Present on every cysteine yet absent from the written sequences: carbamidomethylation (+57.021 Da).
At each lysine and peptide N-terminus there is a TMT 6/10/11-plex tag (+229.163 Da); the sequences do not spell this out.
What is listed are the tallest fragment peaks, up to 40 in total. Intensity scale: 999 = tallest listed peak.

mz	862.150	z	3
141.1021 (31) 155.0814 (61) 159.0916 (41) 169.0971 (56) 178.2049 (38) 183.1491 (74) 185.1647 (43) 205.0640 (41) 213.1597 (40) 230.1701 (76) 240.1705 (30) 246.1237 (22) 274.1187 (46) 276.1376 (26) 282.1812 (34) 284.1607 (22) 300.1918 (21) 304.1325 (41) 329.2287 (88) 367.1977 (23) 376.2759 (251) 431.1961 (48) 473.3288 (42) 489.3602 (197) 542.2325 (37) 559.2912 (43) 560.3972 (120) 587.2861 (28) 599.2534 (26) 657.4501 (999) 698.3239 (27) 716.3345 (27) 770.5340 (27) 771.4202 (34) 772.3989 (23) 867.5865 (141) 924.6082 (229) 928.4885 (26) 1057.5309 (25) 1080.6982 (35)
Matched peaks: 376.2759 (y1 +K), 489.3602 (y2 +I), 560.3972 (y3 +A), 657.4501 (y4 +P), 329.2287 (y4^2+), 770.5340 (y5 +I), 867.5865 (y6 +P), 924.6082 (y7 +G), 1080.6982 (y9 +GV), 141.1021 (int PA-CO), 155.0814 (int GP), 169.0971 (int PA), 205.0640 (int M[Oxidation]G), 246.1237 (int WS-CO), 274.1187 (int WS), 282.1812 (int IPA), 284.1607 (int PSV), 304.1325 (int VM[Oxidation]G), 431.1961 (int PSVM[Oxidation]), 587.2861 (int PSVM[Oxidation]GV), 159.0916 (immonium W), 230.1701 (intact tag)
Candidate sequences:
1) SWSQAGVEPSVM[Oxidation]GVGPIPAIK: 85%
Chemical formula: C111[13C]8H192N26[15N]2O33S; Theoretical neutral mass: 2583.4136 Da; Precursor neutral mass: 2583.428 Da; Termini: one end was not made by the enzyme

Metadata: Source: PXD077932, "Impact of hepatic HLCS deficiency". The sample under study is from Mus musculus. Digestion was done with trypsin. MS instrument: Orbitrap Fusion Lumos | fragmentation: HCD.